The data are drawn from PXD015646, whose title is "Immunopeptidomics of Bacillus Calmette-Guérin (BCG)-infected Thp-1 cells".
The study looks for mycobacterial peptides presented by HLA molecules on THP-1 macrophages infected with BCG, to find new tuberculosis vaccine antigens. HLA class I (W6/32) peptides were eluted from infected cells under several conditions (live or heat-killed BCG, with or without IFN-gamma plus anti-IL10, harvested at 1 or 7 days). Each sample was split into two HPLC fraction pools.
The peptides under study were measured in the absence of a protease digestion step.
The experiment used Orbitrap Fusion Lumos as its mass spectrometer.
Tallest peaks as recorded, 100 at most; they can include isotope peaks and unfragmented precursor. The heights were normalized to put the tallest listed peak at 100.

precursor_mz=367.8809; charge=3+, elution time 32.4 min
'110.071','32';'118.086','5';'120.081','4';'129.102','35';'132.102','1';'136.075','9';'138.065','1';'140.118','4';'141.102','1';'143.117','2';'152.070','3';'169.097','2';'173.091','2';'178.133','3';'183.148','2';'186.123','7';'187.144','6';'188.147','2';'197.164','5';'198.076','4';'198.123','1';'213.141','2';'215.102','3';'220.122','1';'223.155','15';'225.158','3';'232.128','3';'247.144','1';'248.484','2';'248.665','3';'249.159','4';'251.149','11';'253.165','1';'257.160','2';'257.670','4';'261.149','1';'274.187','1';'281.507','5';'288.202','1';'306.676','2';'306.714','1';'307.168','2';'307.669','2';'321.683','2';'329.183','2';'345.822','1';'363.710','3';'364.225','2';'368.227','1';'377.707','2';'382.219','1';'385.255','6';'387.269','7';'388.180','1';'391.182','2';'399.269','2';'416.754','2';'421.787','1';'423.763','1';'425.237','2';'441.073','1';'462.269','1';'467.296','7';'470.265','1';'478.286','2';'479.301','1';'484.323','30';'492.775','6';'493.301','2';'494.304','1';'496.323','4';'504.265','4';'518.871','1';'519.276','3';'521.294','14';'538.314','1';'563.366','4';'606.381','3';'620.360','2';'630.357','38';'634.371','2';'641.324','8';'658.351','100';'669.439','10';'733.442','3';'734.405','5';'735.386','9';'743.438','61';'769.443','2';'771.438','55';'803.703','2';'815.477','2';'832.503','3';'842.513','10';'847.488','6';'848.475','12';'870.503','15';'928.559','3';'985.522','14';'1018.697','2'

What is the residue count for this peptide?
Residues: 9.

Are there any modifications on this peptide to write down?
Modifications to report: none.

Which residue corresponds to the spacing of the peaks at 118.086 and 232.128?
The difference is 114.042, which corresponds to asparagine (N), residue mass 114.043.

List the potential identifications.
HLNRHLVNV
Assignment confidence: very high

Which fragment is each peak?
y1: 118.086
y2: 232.128
b2: 251.149
b4: 521.294
b4^2: 261.149
b5: 658.351
b6: 771.438
b7: 870.503
b8^2: 492.775
y2-NH3: 215.102
b4-NH3: 504.265
b5-NH3: 641.324
b6-NH3^2: 377.707
a2: 223.155
a4: 493.301
a5: 630.357
a6: 743.438
a7: 842.513
H immonium: 110.071
a4 13C: 494.304

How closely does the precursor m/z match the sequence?
From the calculated m/z, 367.8807, an error of +0.5 ppm follows.